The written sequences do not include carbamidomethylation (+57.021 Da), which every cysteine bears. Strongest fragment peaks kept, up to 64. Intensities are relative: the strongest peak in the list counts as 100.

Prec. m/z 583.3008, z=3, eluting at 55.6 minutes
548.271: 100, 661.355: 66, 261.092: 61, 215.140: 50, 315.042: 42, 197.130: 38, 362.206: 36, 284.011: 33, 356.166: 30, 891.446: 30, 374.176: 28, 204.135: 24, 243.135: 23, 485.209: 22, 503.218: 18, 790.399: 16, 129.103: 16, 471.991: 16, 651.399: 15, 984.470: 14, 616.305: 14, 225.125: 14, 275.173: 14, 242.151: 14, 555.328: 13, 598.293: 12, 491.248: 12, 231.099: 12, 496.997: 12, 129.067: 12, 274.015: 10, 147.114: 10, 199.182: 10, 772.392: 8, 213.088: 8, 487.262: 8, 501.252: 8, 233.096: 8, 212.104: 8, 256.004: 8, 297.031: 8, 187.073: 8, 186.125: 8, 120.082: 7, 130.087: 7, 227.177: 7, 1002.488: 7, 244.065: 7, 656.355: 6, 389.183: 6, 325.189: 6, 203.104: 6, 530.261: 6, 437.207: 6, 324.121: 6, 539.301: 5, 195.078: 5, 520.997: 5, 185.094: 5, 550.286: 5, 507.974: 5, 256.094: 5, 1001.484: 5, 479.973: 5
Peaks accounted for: y1 = 147.114 | y2 = 204.135 | y3 = 275.173 | y4 = 362.206 | y5 = 491.248 | y6 = 548.271 | y7 = 661.355 | y8 = 790.399 | y9 = 891.446 | b2 = 243.135 | b3 = 374.176 | b4 = 503.218 | b5 = 616.305 | y1-H2O = 129.103 | y1-NH3 = 130.087 | y2-H2O = 186.125 | y6-H2O = 530.261 | y8-H2O = 772.392 | y10-NH3 = 1002.488 | y10-H2O 2+ = 501.252 | b2-H2O = 225.125 | b3-H2O = 356.166 | b4-H2O = 485.209 | b5-H2O = 598.293 | a2 = 215.140 | internal-AG = 129.067 | internal-GE = 187.073 | internal-IL-CO = 199.182 | internal-TE-CO = 203.104 | internal-TE-H2O = 213.088 | internal-IL = 227.177 | internal-TE = 231.099 | internal-ME-CO = 233.096 | internal-LQ = 242.151 | internal-ME = 261.092 | internal-IMEI = 487.262
Top hit: EIMEILQTELGESAGK
Confidence in the match: 99%
Calculated monoisotopic mass: 1746.8710 Da
Error: +5.5 ppm
Cleavages seen: 13 of 15
Source protein: GRIP and coiled-coil domain-containing protein 2 (GCC2, Q8IWJ2)
Protein's organism: Homo sapiens
Order taken from the database: E1-I2, L6-Q7

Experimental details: Sample from Homo sapiens. The peptides come from proteins digested with trypsin. Ion dissociation was performed by HCD.